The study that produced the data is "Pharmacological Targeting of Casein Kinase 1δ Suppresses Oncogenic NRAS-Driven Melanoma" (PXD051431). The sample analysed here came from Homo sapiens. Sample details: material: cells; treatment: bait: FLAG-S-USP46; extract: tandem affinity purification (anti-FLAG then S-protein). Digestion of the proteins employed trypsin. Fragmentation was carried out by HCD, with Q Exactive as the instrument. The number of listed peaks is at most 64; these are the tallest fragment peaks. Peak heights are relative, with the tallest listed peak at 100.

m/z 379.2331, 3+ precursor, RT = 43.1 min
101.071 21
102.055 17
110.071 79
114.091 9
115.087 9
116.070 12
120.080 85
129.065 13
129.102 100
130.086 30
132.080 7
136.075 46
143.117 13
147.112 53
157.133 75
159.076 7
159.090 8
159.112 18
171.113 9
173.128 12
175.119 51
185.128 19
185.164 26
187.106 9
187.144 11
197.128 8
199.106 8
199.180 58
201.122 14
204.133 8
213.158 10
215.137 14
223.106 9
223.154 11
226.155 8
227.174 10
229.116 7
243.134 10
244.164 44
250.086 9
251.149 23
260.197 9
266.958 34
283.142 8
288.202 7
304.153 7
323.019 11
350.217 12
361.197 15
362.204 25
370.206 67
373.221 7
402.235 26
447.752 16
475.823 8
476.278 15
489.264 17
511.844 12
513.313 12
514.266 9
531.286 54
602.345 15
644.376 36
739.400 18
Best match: AIVIHISPGTK
Estimated confidence: 99%
Formula: C52H90N14O14 | Theoretical neutral mass: 1134.6761 Da | Precursor mass error: +1.2 ppm | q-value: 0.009 | Source protein: Interferon alpha/beta receptor 1 (IFNAR1, P17181) | Residues: 141-151 | Organism: Homo sapiens | Neutral mass: 1134.677 Da | Order not fixed by the main ion series: A1-I2, V3-I4, P8-T10
Peak labels: 110.071 is immonium H, 116.070 is y2-17^2, 129.102 is y1-18, 130.086 is y1-17, 147.112 is y1, 157.133 is a2, 185.128 is b2, 350.217 is internal VIH, 361.197 is y7-18^2, 370.206 is y7^2, 373.221 is p-18^3, 402.235 is y4, 476.278 is y9^2, 489.264 is y5, 602.345 is y6, 739.400 is y7